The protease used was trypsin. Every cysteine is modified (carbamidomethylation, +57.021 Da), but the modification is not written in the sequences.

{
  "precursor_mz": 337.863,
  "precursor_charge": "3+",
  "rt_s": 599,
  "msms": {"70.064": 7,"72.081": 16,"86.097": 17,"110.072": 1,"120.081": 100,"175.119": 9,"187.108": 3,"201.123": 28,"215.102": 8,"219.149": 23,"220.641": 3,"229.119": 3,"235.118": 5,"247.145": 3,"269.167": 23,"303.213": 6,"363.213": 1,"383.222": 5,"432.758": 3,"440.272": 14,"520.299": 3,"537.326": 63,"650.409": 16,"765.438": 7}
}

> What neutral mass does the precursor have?
M = (m/z − 1.00728) × 3 = 1010.567 Da.

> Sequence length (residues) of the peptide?
8 residues long.

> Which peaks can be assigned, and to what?
- imm F, 120.081
- y4, 537.326
- internal DL-CO, 201.123
- a2, 219.149
- y4++, 269.167
- imm L/I, 86.097
- imm V, 72.081
- y5, 650.409
- y3, 440.272
- y1, 175.119
- internal VD, 215.102
- imm P, 70.064
- y6, 765.438
- y2, 303.213
- y6++, 383.222
- internal PH, 235.118
- y3++, 220.641
- internal VD-CO, 187.108
- y7++, 432.758
- y4-NH3, 520.299
- b2, 247.145
- internal DL, 229.119
- imm H, 110.072
- internal PHK, 363.213

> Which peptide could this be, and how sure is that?
FVDLPHKR (0.99)